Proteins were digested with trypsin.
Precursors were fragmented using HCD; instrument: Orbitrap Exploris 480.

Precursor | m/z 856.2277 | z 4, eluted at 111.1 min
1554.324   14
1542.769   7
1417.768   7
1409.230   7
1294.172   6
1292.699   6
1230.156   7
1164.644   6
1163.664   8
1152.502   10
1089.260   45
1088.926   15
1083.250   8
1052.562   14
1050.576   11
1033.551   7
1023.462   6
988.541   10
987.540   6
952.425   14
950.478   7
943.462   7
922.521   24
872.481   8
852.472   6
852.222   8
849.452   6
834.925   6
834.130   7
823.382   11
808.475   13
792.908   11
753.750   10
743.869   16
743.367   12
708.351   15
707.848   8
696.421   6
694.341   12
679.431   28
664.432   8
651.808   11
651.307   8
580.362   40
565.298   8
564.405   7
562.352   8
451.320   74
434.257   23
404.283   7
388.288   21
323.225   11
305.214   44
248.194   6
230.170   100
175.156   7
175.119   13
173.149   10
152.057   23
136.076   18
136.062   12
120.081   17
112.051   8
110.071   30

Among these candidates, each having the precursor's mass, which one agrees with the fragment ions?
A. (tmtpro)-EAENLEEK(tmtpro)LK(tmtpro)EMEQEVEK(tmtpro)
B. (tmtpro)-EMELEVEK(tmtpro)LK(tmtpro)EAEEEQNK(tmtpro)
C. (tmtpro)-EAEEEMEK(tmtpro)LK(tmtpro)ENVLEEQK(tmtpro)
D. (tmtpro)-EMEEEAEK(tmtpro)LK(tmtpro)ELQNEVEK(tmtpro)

D ((tmtpro)-EMEEEAEK(tmtpro)LK(tmtpro)ELQNEVEK(tmtpro)). Matched b and y ions by option: 5 for A, 5 for B, 9 for C and 19 for D.

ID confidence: firm, 99%
Labelled peaks:
305.214: whole tag
434.257: b1
451.320: y1
562.352: y2-18
565.298: b2
580.362: y2
679.431: y3
694.341: b3
753.750: b11^3
792.908: b8^2
808.475: y4
823.382: b4
834.130: b13^3
849.452: b9^2
922.521: y5
952.425: b5
1023.462: b6
1033.551: y6-17
1050.576: y6
1152.502: b7
1163.664: y7
1292.699: y8